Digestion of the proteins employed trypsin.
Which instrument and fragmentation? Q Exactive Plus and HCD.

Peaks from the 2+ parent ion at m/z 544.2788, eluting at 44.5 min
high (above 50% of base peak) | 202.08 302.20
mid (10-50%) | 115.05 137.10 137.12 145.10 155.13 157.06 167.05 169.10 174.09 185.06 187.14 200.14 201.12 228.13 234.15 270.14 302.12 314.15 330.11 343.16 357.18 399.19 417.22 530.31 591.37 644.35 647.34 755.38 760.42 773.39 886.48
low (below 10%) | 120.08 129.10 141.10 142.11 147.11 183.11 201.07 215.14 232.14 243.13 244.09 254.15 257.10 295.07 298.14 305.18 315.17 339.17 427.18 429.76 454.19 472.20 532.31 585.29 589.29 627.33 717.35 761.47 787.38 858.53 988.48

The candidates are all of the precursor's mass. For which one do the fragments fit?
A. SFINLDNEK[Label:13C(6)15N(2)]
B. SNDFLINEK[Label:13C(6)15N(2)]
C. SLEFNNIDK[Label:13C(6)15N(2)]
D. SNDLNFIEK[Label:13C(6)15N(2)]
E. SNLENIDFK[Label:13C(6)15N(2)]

Option E. Matching b and y ions: 1 for A, 3 for B, 2 for C, 3 for D and 9 for E.

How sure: 0.99
Annotated peaks: imm F at 120.08, y1-H2O at 137.12, y1 at 155.13, a2 at 174.09, b2-NH3 at 185.06, internal NL-CO at 200.14, b2 at 202.08, internal LE-CO at 215.14, internal NL at 228.13, internal LE at 243.13, internal EN at 244.09, b3-NH3 at 298.14, y2 at 302.20, b3 at 315.17, internal NLE-H2O at 339.17, internal NID at 343.16, internal NLE at 357.18, y3 at 417.22, b4-NH3 at 427.18, y4 at 530.31, y5-NH3 at 627.33, y5 at 644.35, y6-H2O at 755.38, y6 at 773.39, y7 at 886.48